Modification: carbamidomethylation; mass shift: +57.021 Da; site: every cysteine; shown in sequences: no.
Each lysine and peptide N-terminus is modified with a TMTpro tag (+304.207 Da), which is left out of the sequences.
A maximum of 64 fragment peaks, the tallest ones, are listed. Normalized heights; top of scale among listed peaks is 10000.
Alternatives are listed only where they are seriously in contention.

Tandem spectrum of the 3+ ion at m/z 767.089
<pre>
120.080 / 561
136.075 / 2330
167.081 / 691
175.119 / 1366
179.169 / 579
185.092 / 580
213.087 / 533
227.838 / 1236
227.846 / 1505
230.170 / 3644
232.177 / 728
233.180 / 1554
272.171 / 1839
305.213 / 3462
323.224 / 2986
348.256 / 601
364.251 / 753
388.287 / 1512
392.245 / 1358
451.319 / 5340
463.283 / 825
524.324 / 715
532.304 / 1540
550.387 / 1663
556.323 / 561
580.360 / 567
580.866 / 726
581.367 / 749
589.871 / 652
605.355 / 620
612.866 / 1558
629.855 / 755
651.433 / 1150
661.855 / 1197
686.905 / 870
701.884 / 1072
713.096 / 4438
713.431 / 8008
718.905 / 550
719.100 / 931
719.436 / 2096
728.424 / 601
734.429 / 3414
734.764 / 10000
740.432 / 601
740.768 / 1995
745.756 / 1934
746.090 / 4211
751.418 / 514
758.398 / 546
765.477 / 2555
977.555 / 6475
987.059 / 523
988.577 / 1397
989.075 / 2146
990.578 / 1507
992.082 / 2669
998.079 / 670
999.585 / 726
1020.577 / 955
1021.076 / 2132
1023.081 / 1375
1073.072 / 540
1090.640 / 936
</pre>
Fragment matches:
y1	451.319
y2	550.387
y3	651.433
y4	765.477
y6	977.555
y7	1090.640
b1	392.245
b2	463.283
b6²⁺	661.855
b3-H3PO4	532.304
b5-H3PO4²⁺	556.323
b6-H3PO4²⁺	612.866
b8-H3PO4²⁺	718.905
a1	364.251
precursor-H3PO4³⁺	734.429
precursor-CH4SO³⁺	745.756
whole tag	305.213
precursor-CH4SO³⁺+i	746.090
Candidate: SAS(+79.97)M(+15.99)KLPDNTVK (confidence 99%)
Modifications: phosphorylation on S3 and oxidation on M4
Molecular formula: C78[13C]21H171N18[15N]6O32PS
Calculated mass: 2298.2476 Da
Explained intensity: 35%
Bonds covered: 8 of 11
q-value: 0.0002
Protein match: Ladinin-1 (LAD1, O00515)
Neutral mass: 2298.245 Da
Order not shown by the fragments: S3-K5, P7-D8

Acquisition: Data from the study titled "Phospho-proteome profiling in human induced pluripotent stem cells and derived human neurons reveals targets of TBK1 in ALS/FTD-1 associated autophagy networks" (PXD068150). Sample source (organism): Homo sapiens. The sample: method: TMTpro 18-plex, Orbitrap HCD MS2. Cleaved with trypsin. Fragmentation: HCD.